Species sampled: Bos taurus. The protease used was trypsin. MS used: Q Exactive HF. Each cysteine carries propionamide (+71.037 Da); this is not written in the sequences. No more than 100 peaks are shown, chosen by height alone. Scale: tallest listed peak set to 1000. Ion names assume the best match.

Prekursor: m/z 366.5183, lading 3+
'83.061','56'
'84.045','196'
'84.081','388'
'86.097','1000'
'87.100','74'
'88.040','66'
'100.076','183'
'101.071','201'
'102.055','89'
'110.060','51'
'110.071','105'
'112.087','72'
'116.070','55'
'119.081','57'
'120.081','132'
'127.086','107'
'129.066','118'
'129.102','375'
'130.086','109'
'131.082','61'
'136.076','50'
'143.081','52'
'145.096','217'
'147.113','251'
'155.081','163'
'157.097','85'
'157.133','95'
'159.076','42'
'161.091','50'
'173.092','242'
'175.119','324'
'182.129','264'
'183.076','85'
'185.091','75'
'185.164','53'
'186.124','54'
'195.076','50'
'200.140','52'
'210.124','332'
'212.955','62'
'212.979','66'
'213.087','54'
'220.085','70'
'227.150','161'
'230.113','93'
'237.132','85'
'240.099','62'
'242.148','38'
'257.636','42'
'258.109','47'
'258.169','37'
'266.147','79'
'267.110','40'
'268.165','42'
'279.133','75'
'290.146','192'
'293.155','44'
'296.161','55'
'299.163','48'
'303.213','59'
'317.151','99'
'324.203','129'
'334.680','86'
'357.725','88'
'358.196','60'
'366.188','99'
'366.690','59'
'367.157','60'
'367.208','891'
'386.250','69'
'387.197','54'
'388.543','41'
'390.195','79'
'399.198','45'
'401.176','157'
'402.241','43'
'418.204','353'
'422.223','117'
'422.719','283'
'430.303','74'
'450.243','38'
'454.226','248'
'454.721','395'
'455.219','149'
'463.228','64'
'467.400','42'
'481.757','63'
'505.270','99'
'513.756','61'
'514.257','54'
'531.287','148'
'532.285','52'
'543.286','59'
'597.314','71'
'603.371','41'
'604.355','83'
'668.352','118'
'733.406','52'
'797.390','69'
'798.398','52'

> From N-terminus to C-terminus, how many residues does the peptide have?
The peptide has 9 residues.

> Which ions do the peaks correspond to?
84.045 -> immonium E-18 | 84.081 -> immonium K-17 | 101.071 -> immonium Q | 102.055 -> immonium E | 112.087 -> immonium R-17 | 120.081 -> immonium F | 145.096 -> a2 | 155.081 -> b2-18 | 173.092 -> b2 | 175.119 -> y1 | 299.163 -> y4^2 | 303.213 -> y2 | 334.680 -> y5^2 | 386.250 -> y3-64 | 390.195 -> y6-18^2 | 399.198 -> y6^2 | 450.243 -> y3 | 454.226 -> y7-18^2 | 454.721 -> y7-17^2 | 455.219 -> y7-17^2 iso1 | 463.228 -> y7^2 | 481.757 -> y8-64^2 | 513.756 -> y8^2 | 514.257 -> y8^2 iso1 | 597.314 -> y4 | 604.355 -> y5-64 | 668.352 -> y5 | 797.390 -> y6 | 798.398 -> y6 iso1

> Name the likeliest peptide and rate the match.
* ATQEAFM[+15.9949]KR (confidence 0.99)

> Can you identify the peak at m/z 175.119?
The signal at m/z 175.119 is annotated y1: the last residue (R), charge 1+.

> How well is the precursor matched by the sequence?
Computed m/z 366.5185, giving -0.4 ppm error.

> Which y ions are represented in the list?
y1, y2, y3, y4, y5, y6, y7 and y8.

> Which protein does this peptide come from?
Fructose-bisphosphate aldolase (ALDOB, G3MXL6), residues 343 to 351.